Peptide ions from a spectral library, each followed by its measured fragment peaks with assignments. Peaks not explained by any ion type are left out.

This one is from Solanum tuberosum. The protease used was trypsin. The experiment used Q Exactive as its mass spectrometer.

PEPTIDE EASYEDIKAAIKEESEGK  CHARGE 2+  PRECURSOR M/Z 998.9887
(129.102, 900) <y1-H2O>
(136.075, 629) <immonium Y>
(204.135, 456) <y2>
(223.108, 252) <internal SY-CO>
(251.103, 233) <internal SY>
(270.110, 316) <b3-H2O>
(288.120, 256) <b3>
(293.114, 152) <internal YE>
(315.165, 180) <y3-H2O>
(408.142, 277) <internal YED>
(420.209, 412) <y4>
(433.172, 275) <b4-H2O>
(549.254, 261) <y5>
(562.213, 153) <b5-H2O>
(677.239, 184) <b6-H2O>
(678.297, 348) <y6>
(695.251, 327) <b6>
(806.387, 511) <y7>
(898.949, 210) <y16²⁺>
(919.472, 253) <y8>
(989.991, 999) <prec-H2O²⁺>
(990.510, 202) <y9>
(1007.469, 171) <b9>
(1061.547, 688) <y10>
(1078.504, 167) <b10>
(1189.640, 603) <y11>
(1302.727, 240) <y12>
(1417.751, 175) <y13>
P(correct): 99%

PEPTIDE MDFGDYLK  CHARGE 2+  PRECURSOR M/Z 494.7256
(104.054, 999) <immonium M>
(120.082, 760) <immonium F>
(129.101, 448) <y1-H2O>
(136.077, 480) <immonium Y>
(147.112, 378) <y1>
(247.076, 232) <b2>
(260.194, 219) <y2>
(336.119, 143) <internal GDY>
(423.260, 165) <y3>
(435.152, 150) <internal DFGD>
(595.309, 190) <y5>
(742.375, 351) <y6>
(857.403, 258) <y7>
P(correct): 99%

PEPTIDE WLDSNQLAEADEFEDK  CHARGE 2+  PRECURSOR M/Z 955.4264
(120.082, 144) <immonium F>
(129.101, 334) <y1-H2O>
(147.112, 258) <y1>
(159.092, 724) <immonium W>
(262.140, 312) <y2>
(272.175, 999) <a2>
(300.169, 236) <b2>
(373.172, 210) <y3-H2O>
(391.178, 183) <y3>
(415.196, 163) <b3>
(445.166, 145) <internal DSNQ>
(538.251, 315) <y4>
(649.281, 93) <y5-H2O>
(667.292, 235) <y5>
(727.303, 137) <b6-NH3>
(782.318, 190) <y6>
(853.357, 293) <y7>
(982.400, 236) <y8>
(1053.438, 471) <y9>
(1166.521, 234) <y10>
P(correct): 99%

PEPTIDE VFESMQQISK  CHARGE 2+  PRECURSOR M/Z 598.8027
(120.082, 999) <immonium F>
(130.084, 80) <y1-NH3>
(147.111, 126) <y1>
(219.148, 784) <a2>
(234.143, 158) <y2>
(242.152, 113) <internal QI>
(247.145, 233) <b2>
(257.126, 105) <internal QQ>
(277.119, 101) <internal FE>
(734.389, 67) <y6>
(821.418, 255) <y7>
(932.448, 69) <y8-H2O>
(950.461, 254) <y8>
(1097.531, 63) <y9>
P(correct): 99%